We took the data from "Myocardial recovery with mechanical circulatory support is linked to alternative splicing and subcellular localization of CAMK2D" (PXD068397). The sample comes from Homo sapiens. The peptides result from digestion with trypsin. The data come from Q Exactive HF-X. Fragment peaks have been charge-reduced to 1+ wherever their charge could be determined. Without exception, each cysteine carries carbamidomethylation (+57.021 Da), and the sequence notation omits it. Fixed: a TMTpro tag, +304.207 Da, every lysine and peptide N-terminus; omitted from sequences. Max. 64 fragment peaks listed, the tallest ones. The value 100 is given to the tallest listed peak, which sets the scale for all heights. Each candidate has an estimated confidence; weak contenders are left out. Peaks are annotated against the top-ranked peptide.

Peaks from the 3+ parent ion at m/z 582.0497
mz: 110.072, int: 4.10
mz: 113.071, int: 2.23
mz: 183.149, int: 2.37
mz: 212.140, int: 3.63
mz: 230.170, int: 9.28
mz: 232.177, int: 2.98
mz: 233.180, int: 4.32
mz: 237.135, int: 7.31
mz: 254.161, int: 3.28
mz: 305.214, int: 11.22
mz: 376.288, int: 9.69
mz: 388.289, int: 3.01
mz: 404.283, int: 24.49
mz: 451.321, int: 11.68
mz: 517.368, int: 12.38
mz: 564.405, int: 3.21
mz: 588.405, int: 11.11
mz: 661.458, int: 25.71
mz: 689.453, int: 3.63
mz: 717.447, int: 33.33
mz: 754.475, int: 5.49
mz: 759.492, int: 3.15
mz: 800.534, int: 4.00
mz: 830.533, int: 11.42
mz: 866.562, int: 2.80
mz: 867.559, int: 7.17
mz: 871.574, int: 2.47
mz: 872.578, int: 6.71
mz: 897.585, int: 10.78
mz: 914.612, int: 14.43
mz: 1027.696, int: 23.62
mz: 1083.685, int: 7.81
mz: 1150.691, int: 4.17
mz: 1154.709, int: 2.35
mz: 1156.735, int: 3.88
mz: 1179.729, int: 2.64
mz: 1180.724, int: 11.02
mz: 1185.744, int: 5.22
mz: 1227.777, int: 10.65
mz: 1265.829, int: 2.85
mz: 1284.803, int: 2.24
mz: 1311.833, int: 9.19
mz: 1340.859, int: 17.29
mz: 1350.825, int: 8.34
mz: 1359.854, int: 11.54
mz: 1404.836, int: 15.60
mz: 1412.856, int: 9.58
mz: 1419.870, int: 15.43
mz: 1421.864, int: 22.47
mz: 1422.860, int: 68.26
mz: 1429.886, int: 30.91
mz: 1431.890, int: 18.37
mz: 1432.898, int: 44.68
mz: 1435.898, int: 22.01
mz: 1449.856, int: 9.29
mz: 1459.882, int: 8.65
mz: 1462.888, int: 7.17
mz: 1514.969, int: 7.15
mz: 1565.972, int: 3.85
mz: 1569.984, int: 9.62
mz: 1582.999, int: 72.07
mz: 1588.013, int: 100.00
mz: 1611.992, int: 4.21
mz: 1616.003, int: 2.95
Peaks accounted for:
m/z 451.321: y1 +K
m/z 564.405: y2 +L
m/z 661.458: y3 +P
m/z 914.612: y5 +PR
m/z 1027.696: y6 +I
m/z 1156.735: y7 +E
m/z 1227.777: y8 +A
m/z 1340.859: y9 +L
m/z 404.283: b1 +V
m/z 517.368: b2 +L
m/z 588.405: b3 +A
m/z 717.447: b4 +E
m/z 830.533: b5 +I
m/z 1083.685: b7 +PR
m/z 800.534: y4-NH3
m/z 897.585: y5-NH3
m/z 376.288: a1
m/z 689.453: a4
m/z 872.578: p 2+
m/z 305.214: intact tag
Plausible peptides:
#1 VLAEIPRPLK - almost certain
Mods: only the fixed ones
Monoisotopic mass: 1743.1268 Da
Matched intensity: 30%
Bond coverage: 8 of 9
From protein: RelA-associated inhibitor (PPP1R13L, Q8WUF5)
Position in protein: 513-522
Protein's organism: Homo sapiens
Observed mass: 1743.127 Da
Residues whose order the peaks leave open: P6-R7